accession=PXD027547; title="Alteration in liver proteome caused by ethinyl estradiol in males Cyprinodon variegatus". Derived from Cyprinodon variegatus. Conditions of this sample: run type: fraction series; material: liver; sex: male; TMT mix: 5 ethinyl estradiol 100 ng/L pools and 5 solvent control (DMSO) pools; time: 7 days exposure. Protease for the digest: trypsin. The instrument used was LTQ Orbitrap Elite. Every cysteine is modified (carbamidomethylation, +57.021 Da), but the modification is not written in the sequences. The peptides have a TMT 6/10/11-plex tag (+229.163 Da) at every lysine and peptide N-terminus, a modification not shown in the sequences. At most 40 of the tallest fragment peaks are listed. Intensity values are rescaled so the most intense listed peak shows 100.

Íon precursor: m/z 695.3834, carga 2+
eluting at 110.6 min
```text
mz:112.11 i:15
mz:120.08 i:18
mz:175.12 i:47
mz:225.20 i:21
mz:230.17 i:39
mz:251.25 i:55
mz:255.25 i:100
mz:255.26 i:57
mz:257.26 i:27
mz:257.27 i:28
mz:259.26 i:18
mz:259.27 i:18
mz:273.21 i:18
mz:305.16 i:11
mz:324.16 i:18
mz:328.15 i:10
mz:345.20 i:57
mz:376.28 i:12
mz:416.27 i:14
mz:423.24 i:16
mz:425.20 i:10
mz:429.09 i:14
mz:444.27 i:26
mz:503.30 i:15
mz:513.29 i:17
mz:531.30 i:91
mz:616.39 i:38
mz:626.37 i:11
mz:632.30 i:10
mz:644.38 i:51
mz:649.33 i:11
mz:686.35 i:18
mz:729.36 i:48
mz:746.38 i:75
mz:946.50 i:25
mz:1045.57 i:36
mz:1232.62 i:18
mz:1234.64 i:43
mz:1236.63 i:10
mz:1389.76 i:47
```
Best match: DVSIPPETFR - very strong
Mods: only the fixed ones
Elemental formula: C60[13C]4H101N14[15N]O19
Calculated monoisotopic mass: 1388.7503 Da
Cleavages seen: 7 of 9
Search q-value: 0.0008
From protein: Reticulon (A0A3Q2D1H2)
Protein positions: 104-113
Peak assignments: {"120.08": "Imm-F", "175.12": "y1", "230.17": "cleaved tag", "305.16": "y2-17", "324.16": "internal PPE", "328.15": "internal PET", "345.20": "b1", "416.27": "a2", "423.24": "y3", "425.20": "internal PPET", "444.27": "b2", "503.30": "a3", "513.29": "b3-18", "531.30": "b3", "616.39": "a4", "626.37": "b4-18", "632.30": "y5-17", "644.38": "b4", "649.33": "y5", "729.36": "y6-17", "746.38": "y6", "946.50": "y8", "1045.57": "y9", "1389.76": "prec"}